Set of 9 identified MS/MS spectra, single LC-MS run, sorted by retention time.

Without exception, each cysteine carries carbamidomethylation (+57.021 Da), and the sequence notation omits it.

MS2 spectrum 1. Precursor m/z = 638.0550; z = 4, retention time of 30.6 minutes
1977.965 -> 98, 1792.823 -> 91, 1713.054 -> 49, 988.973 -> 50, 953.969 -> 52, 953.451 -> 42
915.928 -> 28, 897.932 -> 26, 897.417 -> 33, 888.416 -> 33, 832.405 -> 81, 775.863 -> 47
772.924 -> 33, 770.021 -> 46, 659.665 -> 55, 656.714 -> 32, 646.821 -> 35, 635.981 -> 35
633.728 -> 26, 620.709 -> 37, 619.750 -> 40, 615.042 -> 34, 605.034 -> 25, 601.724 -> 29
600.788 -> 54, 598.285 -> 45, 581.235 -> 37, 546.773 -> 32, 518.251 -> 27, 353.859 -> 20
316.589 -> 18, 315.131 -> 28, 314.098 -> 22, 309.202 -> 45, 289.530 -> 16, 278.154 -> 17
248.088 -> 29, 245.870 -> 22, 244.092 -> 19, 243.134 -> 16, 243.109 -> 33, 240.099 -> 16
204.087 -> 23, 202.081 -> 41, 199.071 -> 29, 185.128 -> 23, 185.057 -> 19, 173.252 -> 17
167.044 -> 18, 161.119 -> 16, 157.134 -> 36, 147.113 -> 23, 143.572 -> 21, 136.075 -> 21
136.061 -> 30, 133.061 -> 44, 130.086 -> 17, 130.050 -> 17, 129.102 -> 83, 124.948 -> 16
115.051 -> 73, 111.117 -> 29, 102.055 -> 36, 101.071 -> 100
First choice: GGQSNEALELEEKESSDEERGKK, probability 0.90
Interpreted peaks: imm. Q (101.071), y15 (1792.823), y1-H2O (129.102), y14 2+ (832.405), b2 (115.051), y17 3+ (659.665), y17 2+ (988.973), y13 2+ (775.863), y15 3+ (598.285), y16 2+ (953.451), imm. E (102.055), y16 3+ (635.981), y11 2+ (646.821), b3 (243.109), y15-NH3 2+ (888.416), y9 2+ (518.251), y1 (147.113), y1-NH3 (130.086)

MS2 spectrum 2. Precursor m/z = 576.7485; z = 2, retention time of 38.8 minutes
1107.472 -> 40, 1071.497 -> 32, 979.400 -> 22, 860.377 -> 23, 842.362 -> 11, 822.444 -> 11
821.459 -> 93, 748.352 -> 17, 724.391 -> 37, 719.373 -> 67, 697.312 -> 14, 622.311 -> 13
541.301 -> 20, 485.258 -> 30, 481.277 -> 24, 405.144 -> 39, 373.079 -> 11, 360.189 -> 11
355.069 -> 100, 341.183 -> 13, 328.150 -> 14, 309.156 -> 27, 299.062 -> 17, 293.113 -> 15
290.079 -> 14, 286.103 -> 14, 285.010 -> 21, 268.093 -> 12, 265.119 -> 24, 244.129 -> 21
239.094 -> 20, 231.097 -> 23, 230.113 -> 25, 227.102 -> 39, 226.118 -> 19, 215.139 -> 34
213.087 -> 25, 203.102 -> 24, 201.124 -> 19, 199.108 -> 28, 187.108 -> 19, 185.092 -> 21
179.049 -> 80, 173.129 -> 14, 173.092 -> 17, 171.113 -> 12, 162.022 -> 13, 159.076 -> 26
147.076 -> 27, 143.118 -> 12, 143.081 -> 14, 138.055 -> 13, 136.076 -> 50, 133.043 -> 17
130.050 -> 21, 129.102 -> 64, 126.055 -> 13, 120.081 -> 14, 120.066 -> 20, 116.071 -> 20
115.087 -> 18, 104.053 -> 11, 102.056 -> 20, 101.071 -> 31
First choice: YEKPETPEC, probability 0.85
Interpreted peaks: y1 (179.049), imm. Y (136.076), y3 (405.144), a2 (265.119), y7 (860.377), imm. E (102.056), b6 (748.352), imm. C(cam) (133.043), b2 (293.113), y2-H2O (290.079)

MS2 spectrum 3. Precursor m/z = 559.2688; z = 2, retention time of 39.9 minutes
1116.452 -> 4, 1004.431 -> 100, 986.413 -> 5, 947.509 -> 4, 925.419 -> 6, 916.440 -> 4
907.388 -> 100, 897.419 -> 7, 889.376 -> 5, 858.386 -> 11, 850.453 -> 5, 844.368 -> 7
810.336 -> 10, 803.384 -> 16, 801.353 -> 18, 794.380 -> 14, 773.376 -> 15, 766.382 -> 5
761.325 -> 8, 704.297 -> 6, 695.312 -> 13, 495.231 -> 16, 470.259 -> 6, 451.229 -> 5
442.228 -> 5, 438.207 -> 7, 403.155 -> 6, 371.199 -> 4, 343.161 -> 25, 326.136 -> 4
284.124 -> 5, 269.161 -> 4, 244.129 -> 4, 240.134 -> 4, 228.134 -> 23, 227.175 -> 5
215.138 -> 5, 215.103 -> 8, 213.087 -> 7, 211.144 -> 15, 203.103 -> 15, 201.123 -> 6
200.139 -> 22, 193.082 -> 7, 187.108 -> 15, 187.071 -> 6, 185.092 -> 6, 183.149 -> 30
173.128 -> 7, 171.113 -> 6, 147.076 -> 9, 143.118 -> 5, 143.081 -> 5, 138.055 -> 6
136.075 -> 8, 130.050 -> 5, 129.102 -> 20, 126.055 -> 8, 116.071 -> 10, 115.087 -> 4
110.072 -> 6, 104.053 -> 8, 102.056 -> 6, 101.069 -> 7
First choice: LPPDAEGPHGQ, probability 0.90
Interpreted peaks: y9 (907.388), a2 (183.149), y5 (495.231), b2 (211.144), y7 (695.312), y8 (810.336), y1 (147.076), internal PD (213.087), y4 (438.207), imm. H (110.072), imm. E (102.056), y2-NH3 (187.071), internal PD-CO (185.092), internal PDA (284.124), y9-H2O (889.376), y1-NH3 (130.050)

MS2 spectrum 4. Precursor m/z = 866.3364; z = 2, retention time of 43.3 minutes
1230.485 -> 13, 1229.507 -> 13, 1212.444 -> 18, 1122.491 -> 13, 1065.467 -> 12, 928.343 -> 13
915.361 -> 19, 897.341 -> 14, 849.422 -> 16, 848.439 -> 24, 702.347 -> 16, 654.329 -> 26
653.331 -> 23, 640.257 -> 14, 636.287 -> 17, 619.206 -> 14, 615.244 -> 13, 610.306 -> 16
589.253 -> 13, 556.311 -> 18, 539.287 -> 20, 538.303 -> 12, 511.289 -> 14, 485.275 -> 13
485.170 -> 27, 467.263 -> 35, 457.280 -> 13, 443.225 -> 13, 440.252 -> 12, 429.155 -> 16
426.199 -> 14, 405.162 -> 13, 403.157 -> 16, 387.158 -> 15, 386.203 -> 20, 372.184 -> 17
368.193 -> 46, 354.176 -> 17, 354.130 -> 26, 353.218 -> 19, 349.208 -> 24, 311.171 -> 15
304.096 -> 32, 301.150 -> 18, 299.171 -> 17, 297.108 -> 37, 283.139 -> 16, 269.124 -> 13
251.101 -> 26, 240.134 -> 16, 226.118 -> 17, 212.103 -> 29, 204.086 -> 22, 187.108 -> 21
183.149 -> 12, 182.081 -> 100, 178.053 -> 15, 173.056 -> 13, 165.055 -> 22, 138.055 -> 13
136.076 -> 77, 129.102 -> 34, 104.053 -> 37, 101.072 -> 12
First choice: YGPNSGGGNGAGGGGSMGDY, probability 0.90
Interpreted peaks: y1 (182.081), imm. Y (136.076), y2 (297.108), imm. M (104.053), internal MGD (304.096), y4 (485.170), y3 (354.130), b11-NH3 (915.361), b16-NH3 (1230.485), internal GPN (269.124), y11 (928.343)

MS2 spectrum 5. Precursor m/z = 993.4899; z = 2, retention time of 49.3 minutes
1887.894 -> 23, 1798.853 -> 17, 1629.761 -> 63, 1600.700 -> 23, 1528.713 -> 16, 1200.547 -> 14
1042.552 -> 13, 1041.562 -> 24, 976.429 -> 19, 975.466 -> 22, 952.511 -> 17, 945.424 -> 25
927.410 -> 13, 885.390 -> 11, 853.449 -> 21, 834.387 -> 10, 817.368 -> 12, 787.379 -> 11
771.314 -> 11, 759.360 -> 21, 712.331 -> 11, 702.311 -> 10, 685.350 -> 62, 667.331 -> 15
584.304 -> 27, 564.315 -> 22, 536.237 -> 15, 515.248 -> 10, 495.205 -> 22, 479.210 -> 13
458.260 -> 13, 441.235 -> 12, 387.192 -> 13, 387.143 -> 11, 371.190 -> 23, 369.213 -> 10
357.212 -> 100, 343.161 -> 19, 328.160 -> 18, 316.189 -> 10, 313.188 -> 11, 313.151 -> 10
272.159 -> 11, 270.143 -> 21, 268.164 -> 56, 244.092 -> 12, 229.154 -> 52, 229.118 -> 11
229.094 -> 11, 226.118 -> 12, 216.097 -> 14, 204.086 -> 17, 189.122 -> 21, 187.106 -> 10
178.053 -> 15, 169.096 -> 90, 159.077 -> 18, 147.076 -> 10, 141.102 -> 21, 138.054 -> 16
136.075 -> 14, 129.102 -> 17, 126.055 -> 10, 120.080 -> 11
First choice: SALDQSQSQPSKAAETPAVA, probability 0.90
Interpreted peaks: y4 (357.212), b16 (1629.761), internal PAV (268.164), internal PSKAAE (584.304), b9 (945.424), y11 (1041.562), internal TPA (270.143), y2 (189.122), b2 (159.077), b15 (1528.713), y5 (458.260), b4 (387.192), b9-H2O (927.410), b8 (817.368), internal PSK (313.188), b7-H2O (712.331), b3 (272.159), internal SQP (313.151), internal TPAV (369.213), b5 (515.248)

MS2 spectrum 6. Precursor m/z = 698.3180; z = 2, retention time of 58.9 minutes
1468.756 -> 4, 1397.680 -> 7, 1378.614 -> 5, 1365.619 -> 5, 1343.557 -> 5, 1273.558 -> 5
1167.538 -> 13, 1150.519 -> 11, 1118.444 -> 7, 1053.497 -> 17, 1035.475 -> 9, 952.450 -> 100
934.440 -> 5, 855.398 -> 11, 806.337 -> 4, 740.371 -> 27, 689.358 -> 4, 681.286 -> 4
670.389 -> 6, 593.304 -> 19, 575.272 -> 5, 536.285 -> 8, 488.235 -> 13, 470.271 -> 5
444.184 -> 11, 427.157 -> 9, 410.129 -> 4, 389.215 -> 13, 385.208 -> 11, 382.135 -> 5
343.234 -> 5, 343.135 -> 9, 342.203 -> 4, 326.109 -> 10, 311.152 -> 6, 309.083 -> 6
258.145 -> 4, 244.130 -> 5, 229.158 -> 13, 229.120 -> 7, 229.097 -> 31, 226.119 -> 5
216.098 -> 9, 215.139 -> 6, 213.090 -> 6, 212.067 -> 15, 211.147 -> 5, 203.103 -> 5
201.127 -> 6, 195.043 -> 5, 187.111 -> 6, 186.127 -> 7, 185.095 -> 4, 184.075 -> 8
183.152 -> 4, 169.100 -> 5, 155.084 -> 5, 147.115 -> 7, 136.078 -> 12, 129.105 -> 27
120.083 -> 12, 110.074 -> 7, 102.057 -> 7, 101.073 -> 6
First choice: NNNTPDFGFGGQK, probability 0.99
Interpreted peaks: y9 (952.450), y7 (740.371), y6 (593.304), y10 (1053.497), b2-NH3 (212.067), y4 (389.215), y11 (1167.538), imm. F (120.083), y8 (855.398), y11-NH3 (1150.519), b4 (444.184), b3-NH3 (326.109), internal NT (216.098), b3 (343.135), b4-NH3 (427.157), y5 (536.285), y1 (147.115), y11-H2O 2+ (575.272), y9-H2O (934.440), y2-NH3 (258.145)

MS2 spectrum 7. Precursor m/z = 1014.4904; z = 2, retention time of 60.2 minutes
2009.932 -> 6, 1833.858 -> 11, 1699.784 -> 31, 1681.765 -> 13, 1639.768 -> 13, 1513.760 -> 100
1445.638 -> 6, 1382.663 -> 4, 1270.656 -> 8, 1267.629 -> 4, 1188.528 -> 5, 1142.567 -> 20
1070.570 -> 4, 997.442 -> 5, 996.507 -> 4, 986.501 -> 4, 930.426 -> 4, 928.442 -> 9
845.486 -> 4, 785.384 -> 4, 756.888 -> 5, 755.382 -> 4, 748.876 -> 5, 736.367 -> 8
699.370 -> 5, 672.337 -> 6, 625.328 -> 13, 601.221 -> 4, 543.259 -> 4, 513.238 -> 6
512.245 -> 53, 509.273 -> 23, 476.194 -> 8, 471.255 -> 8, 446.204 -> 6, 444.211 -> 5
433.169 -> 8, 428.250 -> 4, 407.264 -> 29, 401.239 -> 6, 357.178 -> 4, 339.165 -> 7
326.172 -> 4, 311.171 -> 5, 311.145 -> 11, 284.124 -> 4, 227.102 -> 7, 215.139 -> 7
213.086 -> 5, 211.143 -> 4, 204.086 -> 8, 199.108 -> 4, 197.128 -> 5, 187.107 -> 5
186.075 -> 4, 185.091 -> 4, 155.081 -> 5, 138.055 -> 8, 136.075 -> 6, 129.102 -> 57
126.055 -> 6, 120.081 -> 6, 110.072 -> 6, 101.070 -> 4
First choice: ITNPGYDTENGIQLPGTTH, probability 0.90
Interpreted peaks: y5 (512.245), y16 (1699.784), y6 (625.328), y16-H2O (1681.765), internal PGYD (433.169), y7-NH3 (736.367), b2 (215.139), imm. H (110.072), imm. Y (136.075), b2-H2O (197.128), b3-H2O (311.171), internal PGTT (357.178), imm. Q (101.070), y12 (1267.629), y13 (1382.663)

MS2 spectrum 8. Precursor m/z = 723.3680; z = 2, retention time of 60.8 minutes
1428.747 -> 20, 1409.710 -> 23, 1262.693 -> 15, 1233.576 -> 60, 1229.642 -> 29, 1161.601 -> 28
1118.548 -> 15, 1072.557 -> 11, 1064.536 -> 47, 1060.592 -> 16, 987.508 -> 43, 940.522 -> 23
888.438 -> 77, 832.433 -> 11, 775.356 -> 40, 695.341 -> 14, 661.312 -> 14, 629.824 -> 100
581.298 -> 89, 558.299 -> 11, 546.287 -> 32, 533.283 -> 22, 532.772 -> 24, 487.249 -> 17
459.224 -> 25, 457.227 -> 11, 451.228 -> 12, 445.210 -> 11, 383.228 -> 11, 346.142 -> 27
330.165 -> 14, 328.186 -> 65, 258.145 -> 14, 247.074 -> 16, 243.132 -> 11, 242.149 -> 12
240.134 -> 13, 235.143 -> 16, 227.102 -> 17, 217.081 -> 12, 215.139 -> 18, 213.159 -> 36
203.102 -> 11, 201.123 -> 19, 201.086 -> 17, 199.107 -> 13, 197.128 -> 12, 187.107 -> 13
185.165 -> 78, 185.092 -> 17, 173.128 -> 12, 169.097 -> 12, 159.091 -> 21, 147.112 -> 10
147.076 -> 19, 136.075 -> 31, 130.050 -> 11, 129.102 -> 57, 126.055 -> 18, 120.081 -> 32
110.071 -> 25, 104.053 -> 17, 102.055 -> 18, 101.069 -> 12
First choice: IVDMVLNDGNVEK, probability 0.99
Interpreted peaks: a2 (185.165), y8 (888.438), b3 (328.186), y11 (1233.576), y1-H2O (129.102), y9 (987.508), y7 (775.356), b2 (213.159), y5 (546.287), internal VDM (346.142), b4 (459.224), imm. E (102.055), imm. M (104.053), y10 (1118.548), y6 (661.312), y2-H2O (258.145), b5 (558.299), internal VDMV (445.210), y1 (147.112)

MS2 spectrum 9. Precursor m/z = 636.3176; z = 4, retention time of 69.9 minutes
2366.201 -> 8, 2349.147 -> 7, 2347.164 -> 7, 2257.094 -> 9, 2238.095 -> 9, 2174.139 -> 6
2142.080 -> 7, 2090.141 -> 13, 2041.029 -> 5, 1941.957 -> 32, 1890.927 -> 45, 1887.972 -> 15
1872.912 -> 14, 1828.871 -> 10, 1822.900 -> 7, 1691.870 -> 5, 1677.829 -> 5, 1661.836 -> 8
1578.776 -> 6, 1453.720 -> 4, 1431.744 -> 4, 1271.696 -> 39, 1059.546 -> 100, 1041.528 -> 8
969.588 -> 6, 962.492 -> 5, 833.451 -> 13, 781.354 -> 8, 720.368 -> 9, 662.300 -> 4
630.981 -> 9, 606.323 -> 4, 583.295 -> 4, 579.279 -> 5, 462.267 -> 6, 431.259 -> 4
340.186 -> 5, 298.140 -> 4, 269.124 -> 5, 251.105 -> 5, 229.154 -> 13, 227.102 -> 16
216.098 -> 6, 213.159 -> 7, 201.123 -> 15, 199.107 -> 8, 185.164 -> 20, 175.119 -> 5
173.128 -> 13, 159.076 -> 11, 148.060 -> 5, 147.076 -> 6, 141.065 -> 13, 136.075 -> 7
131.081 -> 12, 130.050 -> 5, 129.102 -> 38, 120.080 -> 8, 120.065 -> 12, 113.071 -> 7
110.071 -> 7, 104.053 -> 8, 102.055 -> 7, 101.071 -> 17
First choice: GTQNTVICSKLASKCLAMKAEMT, probability 0.90
Interpreted peaks: y17 (1941.957), imm. Q (101.071), b2-H2O (141.065), a2 (131.081), y1 (120.065), b2 (159.076), y16 (1828.871), y20-H2O (2238.095), imm. M (104.053), y7 (781.354), y1-H2O (102.055), y19 (2142.080), y2 (251.105), b3-H2O (269.124), y5 (579.279), y18 (2041.029), y13 (1453.720), y12-NH3 2+ (662.300)

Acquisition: Organism(s): Mus musculus. Peptidomics of mouse enteroendocrine cells (FACS-purified NeuroD1/YFP-positive cells), gastrointestinal tissue and primary intestinal culture supernatants to identify novel gut-derived peptides. Designs include regional comparison along the gut, basal versus forskolin/IBMX/glucose-stimulated secretion, and lean versus high fat diet-fed mice. Selected candidate peptides were then tested in vivo for effects on glucose tolerance. FACS-sorted cells or tissue homogenised in 6 M guanidine HCl, 80% acetonitrile precipitation, HLB µElution SPE, reduction and alkylation; nano-flow LC-MS/MS on Q Exactive Plus, data-dependent acquisition, PEAKS identification. The peptides went into the measurement without being digested by a protease.